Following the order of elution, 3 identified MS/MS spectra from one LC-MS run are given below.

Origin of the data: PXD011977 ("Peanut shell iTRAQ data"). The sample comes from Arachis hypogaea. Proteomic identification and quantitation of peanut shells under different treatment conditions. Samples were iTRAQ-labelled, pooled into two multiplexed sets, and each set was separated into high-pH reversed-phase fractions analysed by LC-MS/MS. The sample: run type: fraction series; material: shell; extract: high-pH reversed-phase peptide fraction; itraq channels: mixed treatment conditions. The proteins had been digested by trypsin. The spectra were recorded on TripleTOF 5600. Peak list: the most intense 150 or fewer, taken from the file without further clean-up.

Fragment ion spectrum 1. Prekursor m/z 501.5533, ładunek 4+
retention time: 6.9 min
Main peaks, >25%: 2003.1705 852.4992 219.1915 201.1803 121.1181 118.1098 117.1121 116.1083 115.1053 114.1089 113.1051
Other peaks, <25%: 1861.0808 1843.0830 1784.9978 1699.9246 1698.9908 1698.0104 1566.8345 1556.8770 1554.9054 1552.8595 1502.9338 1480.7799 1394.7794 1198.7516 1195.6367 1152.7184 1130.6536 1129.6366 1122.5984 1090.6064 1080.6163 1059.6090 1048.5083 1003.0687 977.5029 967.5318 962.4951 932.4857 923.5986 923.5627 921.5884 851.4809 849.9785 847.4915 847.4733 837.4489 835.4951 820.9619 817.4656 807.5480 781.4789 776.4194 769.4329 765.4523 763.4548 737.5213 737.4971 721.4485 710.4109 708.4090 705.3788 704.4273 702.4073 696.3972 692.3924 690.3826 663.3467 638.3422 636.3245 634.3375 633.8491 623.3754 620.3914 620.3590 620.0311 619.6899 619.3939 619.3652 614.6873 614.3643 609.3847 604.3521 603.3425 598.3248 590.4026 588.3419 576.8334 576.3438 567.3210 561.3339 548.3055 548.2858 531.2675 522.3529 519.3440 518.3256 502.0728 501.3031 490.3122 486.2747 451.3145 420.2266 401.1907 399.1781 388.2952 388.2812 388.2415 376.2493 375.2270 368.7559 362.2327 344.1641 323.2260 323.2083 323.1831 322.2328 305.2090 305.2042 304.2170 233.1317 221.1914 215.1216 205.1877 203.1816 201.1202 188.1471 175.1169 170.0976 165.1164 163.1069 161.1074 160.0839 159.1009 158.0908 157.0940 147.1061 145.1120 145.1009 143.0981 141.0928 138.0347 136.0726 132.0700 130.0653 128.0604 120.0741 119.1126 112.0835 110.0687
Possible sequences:
- [iTRAQ8plex]-K[iTRAQ8plex]ADIDMNK[iTRAQ8plex]R (prob. 0.99)
Theoretical neutral mass: 2002.1762 Da
Error: +4.0 ppm
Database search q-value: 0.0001
Order taken from the database: none
Peak identities: 175.12 -> y1+ | 304.22 -> y2++ | 721.45 -> y3+ | 852.50 -> y4+ | 967.53 -> y5+ | 323.18 -> y5+++ | 1080.62 -> y6+ | 1195.64 -> y7+ | 598.32 -> y7++ | 633.85 -> y8++ | 737.52 -> b1+ | 923.56 -> b3+ | 576.34 -> b5++ | 158.09 -> y1-NH3+ | 590.40 -> y2-NH3+ | 704.43 -> y3-NH3+ | 690.38 -> b7-NH3++ | 113.11 -> reporter ion | 114.11 -> reporter ion | 115.11 -> reporter ion | 116.11 -> reporter ion | 117.11 -> reporter ion | 118.11 -> reporter ion | 119.11 -> reporter ion | 121.12 -> reporter ion

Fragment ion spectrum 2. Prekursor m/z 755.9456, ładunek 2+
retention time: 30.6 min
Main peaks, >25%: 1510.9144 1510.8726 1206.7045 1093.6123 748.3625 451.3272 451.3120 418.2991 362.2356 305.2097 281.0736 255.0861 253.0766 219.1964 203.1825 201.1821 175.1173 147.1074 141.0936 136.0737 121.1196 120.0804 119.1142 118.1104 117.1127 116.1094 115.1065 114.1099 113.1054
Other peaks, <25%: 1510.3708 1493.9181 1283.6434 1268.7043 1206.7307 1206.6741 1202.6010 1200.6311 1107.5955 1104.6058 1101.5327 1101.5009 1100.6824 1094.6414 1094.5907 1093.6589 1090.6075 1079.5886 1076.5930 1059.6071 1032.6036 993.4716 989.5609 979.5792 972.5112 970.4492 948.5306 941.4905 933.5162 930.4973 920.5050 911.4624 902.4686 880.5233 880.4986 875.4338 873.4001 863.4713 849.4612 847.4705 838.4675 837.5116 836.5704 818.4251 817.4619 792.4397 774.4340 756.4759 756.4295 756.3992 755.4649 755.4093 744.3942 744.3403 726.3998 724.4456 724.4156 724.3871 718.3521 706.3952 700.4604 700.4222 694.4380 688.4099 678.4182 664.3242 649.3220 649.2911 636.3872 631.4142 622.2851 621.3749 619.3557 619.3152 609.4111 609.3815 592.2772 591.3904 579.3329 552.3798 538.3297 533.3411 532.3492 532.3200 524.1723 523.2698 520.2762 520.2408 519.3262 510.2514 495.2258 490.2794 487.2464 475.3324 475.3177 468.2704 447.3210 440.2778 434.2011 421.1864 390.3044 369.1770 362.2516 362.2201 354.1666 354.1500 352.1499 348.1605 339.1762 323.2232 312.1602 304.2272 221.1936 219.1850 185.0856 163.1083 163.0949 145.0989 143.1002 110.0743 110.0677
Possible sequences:
- [iTRAQ8plex]-INVGELLGHVR (prob. 0.90)
Theoretical neutral mass: 1509.8934 Da
Error: -11.1 ppm
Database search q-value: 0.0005
Order taken from the database: G4-E5
Peak identities: 175.12 -> y1+ | 468.27 -> y4+ | 694.44 -> y6+ | 880.50 -> y8+ | 979.58 -> y9+ | 490.28 -> y9++ | 1093.61 -> y10+ | 418.30 -> b1+ | 532.35 -> b2+ | 631.41 -> b3+ | 817.46 -> b5+ | 1100.68 -> b8+ | 619.36 -> b9++ | 863.47 -> y8-NH3+ | 1076.59 -> y10-NH3+ | 390.30 -> a1+ | 113.11 -> reporter ion | 114.11 -> reporter ion | 115.11 -> reporter ion | 116.11 -> reporter ion | 117.11 -> reporter ion | 118.11 -> reporter ion | 119.11 -> reporter ion | 121.12 -> reporter ion

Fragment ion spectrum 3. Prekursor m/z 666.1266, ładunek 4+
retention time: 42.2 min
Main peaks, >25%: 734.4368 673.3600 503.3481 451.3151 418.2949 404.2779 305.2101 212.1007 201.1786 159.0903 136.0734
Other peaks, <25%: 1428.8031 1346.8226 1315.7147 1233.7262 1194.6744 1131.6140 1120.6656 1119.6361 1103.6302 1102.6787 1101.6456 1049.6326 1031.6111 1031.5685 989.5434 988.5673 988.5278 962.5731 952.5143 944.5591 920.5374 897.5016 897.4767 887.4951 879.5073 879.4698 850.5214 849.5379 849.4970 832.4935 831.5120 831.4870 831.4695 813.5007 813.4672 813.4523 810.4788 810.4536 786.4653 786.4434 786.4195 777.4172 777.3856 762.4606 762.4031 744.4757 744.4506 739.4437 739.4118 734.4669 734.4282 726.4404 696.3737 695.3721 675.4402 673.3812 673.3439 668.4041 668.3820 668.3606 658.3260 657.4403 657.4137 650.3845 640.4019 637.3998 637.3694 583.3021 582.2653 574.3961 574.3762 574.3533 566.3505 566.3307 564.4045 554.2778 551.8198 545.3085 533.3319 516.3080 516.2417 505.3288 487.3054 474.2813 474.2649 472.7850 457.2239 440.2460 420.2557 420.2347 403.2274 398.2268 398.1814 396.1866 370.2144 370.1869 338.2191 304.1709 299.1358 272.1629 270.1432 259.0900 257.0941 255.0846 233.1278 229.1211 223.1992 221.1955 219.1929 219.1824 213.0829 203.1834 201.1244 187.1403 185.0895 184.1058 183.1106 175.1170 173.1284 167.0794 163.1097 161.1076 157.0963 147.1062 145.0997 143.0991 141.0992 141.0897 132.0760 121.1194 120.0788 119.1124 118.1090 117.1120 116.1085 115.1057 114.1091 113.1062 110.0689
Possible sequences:
- [iTRAQ8plex]-VVATSSISAIIPSPNWPADK[iTRAQ8plex] (prob. 0.99)
Theoretical neutral mass: 2660.4999 Da
Error: -8.5 ppm
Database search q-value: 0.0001
Protein: NAD-dependent epimerase/dehydratase domain-containing protein (Ahy_B01g051712, A0A445AMQ8)
Organism: Arachis hypogaea
Order taken from the database: P12-S13, P14-W16, P17-A18
Peak identities: 451.32 -> y1+ | 566.35 -> y2+ | 734.44 -> y4+ | 1131.61 -> y7+ | 1315.71 -> y9+ | 1428.80 -> y10+ | 404.28 -> b1+ | 503.35 -> b2+ | 574.40 -> b3+ | 675.44 -> b4+ | 762.46 -> b5+ | 849.50 -> b6+ | 962.57 -> b7+ | 1049.63 -> b8+ | 1120.67 -> b9+ | 1233.73 -> b10+ | 1346.82 -> b11+ | 657.41 -> b4-H2O+ | 744.45 -> b5-H2O+ | 831.49 -> b6-H2O+ | 944.56 -> b7-H2O+ | 1031.61 -> b8-H2O+ | 272.16 -> int. VAT | 299.14 -> int. SPN | 396.19 -> int. PSPN | 398.18 -> int. PNW | 582.27 -> int. PSPNW | 159.09 -> Imm-W | 113.11 -> reporter ion | 114.11 -> reporter ion | 115.11 -> reporter ion | 116.11 -> reporter ion | 117.11 -> reporter ion | 118.11 -> reporter ion | 119.11 -> reporter ion | 121.12 -> reporter ion